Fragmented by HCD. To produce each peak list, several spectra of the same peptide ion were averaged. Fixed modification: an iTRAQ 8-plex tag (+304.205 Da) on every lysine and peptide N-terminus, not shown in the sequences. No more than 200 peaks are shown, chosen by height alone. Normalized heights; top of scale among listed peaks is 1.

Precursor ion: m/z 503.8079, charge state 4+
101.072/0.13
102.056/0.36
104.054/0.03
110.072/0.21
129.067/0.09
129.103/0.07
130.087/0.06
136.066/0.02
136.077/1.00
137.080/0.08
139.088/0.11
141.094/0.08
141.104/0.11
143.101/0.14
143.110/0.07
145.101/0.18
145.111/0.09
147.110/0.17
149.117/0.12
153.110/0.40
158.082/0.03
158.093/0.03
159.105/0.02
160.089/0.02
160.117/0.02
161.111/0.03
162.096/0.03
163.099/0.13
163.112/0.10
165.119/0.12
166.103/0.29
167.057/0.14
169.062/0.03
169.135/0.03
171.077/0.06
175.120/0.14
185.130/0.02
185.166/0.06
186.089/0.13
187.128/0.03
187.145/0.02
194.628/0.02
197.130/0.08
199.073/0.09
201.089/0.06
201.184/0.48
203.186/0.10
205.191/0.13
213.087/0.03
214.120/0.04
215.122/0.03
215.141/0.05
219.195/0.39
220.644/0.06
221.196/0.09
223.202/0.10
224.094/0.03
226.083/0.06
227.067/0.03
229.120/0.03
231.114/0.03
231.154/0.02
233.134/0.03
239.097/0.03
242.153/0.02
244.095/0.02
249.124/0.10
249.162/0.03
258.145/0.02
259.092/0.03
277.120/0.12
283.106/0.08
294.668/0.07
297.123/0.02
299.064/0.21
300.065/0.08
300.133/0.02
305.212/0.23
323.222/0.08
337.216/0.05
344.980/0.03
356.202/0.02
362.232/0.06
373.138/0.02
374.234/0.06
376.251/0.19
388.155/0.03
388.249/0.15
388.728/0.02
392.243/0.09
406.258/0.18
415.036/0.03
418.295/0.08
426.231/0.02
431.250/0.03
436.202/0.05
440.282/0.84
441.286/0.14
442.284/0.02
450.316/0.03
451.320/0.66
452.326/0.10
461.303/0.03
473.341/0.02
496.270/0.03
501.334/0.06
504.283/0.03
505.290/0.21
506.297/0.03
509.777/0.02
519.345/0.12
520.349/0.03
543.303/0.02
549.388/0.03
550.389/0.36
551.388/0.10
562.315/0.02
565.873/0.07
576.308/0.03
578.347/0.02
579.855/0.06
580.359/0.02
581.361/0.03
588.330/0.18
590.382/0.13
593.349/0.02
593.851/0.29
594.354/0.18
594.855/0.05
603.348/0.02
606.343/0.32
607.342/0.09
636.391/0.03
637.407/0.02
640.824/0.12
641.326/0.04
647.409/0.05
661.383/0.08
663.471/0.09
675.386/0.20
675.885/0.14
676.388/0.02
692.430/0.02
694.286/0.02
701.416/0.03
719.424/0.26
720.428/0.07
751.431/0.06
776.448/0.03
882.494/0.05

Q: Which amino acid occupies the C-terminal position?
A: That is lysine (K).

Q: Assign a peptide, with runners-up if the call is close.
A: TALELLSTESLVK - highly likely, 95%

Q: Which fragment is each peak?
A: 440.28 is y5²⁺, 451.32 is y1, 550.39 is y2, 102.06 is imm E, 719.42 is b4, 305.21 is whole tag, 406.26 is b1, 590.38 is b3, 452.33 is y1+i, 551.39 is y2+i, 663.47 is y3, 720.43 is b4+i, 647.41 is y9²⁺, 701.42 is b4-H2O

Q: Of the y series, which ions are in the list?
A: y1, y2, y3, y5 and y9.

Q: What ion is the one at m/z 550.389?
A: It is y2 at m/z 550.389: the last 2 residues (VK), charge 1+.